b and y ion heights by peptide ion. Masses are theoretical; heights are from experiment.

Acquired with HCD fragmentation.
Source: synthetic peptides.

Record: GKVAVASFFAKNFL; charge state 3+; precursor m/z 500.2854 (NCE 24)
132.102 48 y1
186.124 8 b2
263.671 3 b6++
279.170 11 y2
285.192 3 b3
296.676 4 y5++
307.187 9 b7++
356.229 8 b4
370.211 52 y6++
393.213 7 y3
443.745 20 y7++
455.298 17 b5
521.308 26 y4
526.335 25 b6
553.821 7 b11++
592.345 100 y5
610.843 39 b12++
613.367 54 b7
684.377 39 b13++
739.414 95 y6
760.435 45 b8
886.482 19 y7
907.504 4 b9
973.514 5 y8
978.541 3 b10

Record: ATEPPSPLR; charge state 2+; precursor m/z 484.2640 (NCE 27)
173.092 6 b2
175.119 2 y1
285.174 13 y5++
288.203 2 y2
302.135 1 b3
333.700 100 y6++
385.256 7 y3
399.187 1 b4
472.288 3 y4
569.341 23 y5
666.393 52 y6
795.436 8 y7

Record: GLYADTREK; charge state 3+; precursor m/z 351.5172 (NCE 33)
147.113 34 y1
171.113 12 b2
267.156 8 y4++
324.669 7 y5++
360.188 8 y6++
405.213 28 b4
520.240 16 b5
533.304 100 y4
648.331 58 y5
719.368 45 y6

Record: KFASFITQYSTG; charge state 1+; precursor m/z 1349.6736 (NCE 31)
276.171 9 b2
347.208 22 b3
434.240 7 b4
581.308 60 b5
694.392 100 b6
795.440 49 b7
923.499 58 b8
1086.562 42 b9
1173.594 13 b10

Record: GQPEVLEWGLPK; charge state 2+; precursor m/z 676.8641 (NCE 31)
147.113 8 y1
186.087 49 b2
244.166 69 y2
357.250 6 y3
412.183 3 b4
414.271 17 y4
511.251 3 b5
584.324 100 y10++
600.350 27 y5
624.335 2 b6
729.393 27 y6
842.477 42 y7
941.545 49 y8
1070.588 20 y9
1167.641 64 y10

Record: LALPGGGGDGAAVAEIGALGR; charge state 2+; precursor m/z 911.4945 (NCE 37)
175.119 14 y1
185.128 50 b2
232.140 15 y2
298.213 4 b3
345.224 10 y3
416.262 9 y4
473.283 47 y5
586.367 51 y6
715.410 30 y7
762.892 51 y18++
786.447 94 y8
819.434 2 y19++
885.515 59 y9
956.552 72 y10
1027.589 22 y11
1084.611 100 y12
1199.638 19 y13
1256.659 17 y14
1313.681 17 y15
1370.702 23 y16
1427.724 45 y17
1524.776 48 y18

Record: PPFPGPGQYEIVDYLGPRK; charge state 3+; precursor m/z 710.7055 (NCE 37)
147.113 4 y1
195.113 5 b2
285.690 3 y5++
342.181 23 b3
367.221 6 y6++
400.267 11 y3
424.735 2 y7++
439.234 7 b4
457.288 75 y4
474.269 4 y8++
496.255 39 b5
570.372 48 y5
593.308 2 b6
650.330 21 b7
733.436 88 y6
778.388 99 b8
817.930 4 y14++
848.462 100 y7
894.968 7 y16++
941.452 43 b9
947.531 72 y8
1060.615 30 y9
1070.494 80 b10
1183.578 17 b11
1189.658 15 y10
1352.721 8 y11
1397.674 9 b13

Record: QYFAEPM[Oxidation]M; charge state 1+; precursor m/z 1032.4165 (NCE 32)
292.129 12 b2
297.094 24 y2
394.146 100 y3
439.198 13 b3
510.235 4 b4
639.277 4 b5

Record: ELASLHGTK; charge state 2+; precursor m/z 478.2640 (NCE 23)
243.134 31 b2
305.182 25 y3
321.682 6 y6++
357.201 25 y7++
413.743 12 y8++
442.241 25 y4
555.325 12 y5
642.357 44 y6
713.394 100 y7